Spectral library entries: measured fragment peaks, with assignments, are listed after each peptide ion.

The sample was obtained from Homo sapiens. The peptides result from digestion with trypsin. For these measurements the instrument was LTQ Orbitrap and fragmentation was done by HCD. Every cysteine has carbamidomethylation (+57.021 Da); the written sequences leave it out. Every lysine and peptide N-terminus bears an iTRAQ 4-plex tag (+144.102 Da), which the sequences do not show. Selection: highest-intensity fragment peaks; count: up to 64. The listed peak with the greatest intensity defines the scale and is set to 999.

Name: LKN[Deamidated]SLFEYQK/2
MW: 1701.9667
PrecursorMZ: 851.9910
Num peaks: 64
101.087 143
110.071 53
120.081 132 imm F
129.065 36
129.102 55
130.064 43
130.086 36
132.080 48
136.075 71 imm Y
141.102 50
143.081 33
145.109 237 cleaved tag
155.081 32
167.092 44
169.096 42
175.118 48
177.101 32
179.506 34
181.060 34
228.181 73
238.118 40
244.177 36
246.193 84
274.186 37 y1-17
291.196 36
291.214 663 y1
323.210 35
332.240 54
388.231 174 internal KN[Deamidated]
389.836 38
401.263 163 y2-18
402.246 387 y2-17
404.299 41
405.255 37
419.273 107 y2
428.056 38
428.100 39
428.149 36
428.259 37
428.291 42
443.273 182
476.295 82
485.286 33
501.312 37
502.394 100 a2
528.362 41
530.301 33
530.389 214 b2
547.417 35
548.399 206
548.745 36
556.357 75
582.336 356 y3
620.259 33
644.415 56
645.416 999 b3
647.354 32
685.398 103
711.379 89 y4
723.398 49 y9^2
732.448 41 b4
842.986 47 prec-18^2
858.443 35 y5
1058.561 46 y7
Probability correct: 99%

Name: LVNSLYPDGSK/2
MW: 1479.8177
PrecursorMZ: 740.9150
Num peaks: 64
101.088 31
103.054 19
120.081 50
136.076 32 imm Y
143.082 105
145.107 39
145.113 197
155.081 23
158.092 18
167.081 18
168.077 57
171.077 108
175.119 33
226.118 17
230.203 36 a1
246.196 20
258.197 92 b1
286.103 32
291.218 223 y1
297.118 17
303.178 31
331.173 21
357.264 91 b2
375.275 16
378.250 99 y2
390.209 75
392.261 47
399.251 35
417.261 64 y3-18
433.268 18
434.269 30
435.272 999 y3
441.221 17
442.350 29
443.313 21 a3
459.233 65
470.348 50
471.309 123 b3
472.291 324
487.263 126
516.254 71
530.345 25 a4
540.330 100 b4-18
541.324 23
544.284 106
550.299 56 y4
558.340 69 b4
559.322 38
568.325 39
588.383 41
629.340 44 y5-18
643.430 28 a5
647.351 686 y5
653.416 128 b5-18
657.331 196
671.425 38 b5
672.412 26
684.344 38
732.407 24 prec-17^2
785.393 17
810.415 109 y6
834.487 19 b6
835.481 21
1010.530 19 y8
Probability correct: 99%